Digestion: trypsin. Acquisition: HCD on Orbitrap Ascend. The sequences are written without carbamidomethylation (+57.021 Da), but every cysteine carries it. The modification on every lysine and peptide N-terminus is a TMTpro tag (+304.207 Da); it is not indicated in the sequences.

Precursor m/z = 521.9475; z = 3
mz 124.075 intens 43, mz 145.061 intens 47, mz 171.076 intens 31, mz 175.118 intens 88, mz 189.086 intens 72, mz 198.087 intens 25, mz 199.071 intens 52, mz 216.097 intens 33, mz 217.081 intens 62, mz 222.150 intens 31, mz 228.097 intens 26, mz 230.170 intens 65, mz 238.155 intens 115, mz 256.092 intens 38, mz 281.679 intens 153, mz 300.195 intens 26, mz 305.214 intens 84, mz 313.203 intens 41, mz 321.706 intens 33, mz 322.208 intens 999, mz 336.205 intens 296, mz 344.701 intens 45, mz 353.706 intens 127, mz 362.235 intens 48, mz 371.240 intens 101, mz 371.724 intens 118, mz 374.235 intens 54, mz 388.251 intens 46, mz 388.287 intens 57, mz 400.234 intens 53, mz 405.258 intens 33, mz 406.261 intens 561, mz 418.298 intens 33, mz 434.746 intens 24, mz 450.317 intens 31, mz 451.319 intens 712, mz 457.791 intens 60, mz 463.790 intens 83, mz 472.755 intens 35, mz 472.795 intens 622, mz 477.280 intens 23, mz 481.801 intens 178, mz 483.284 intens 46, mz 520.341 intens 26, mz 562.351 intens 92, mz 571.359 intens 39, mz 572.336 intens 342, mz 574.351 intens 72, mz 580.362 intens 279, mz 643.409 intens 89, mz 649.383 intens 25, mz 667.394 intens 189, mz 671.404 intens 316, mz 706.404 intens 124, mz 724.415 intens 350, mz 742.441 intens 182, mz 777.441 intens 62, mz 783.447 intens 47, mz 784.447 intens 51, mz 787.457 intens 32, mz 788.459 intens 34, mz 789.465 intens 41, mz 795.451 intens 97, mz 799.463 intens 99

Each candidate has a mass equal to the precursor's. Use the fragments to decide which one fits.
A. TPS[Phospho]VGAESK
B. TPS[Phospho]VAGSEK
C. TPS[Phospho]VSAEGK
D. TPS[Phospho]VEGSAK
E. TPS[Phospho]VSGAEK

Answer: B

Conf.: strong, 95%
Fragment annotation:
145.061: internal-GS
189.086: internal-SE-28
198.087: internal-AGS-18
199.071: internal-SE-18
216.097: internal-AGS
217.081: internal-SE
281.679: y2-18^2+
305.214: intact tag
353.706: y4-18^2+
406.261: b1
451.319: y1
562.351: y2-18
572.336: b3-98
580.362: y2
649.383: y3-18
667.394: y3
671.404: b4-98
706.404: y4-18
724.415: y4
742.441: b5-98
777.441: y5-18
795.451: y5
799.463: b6-98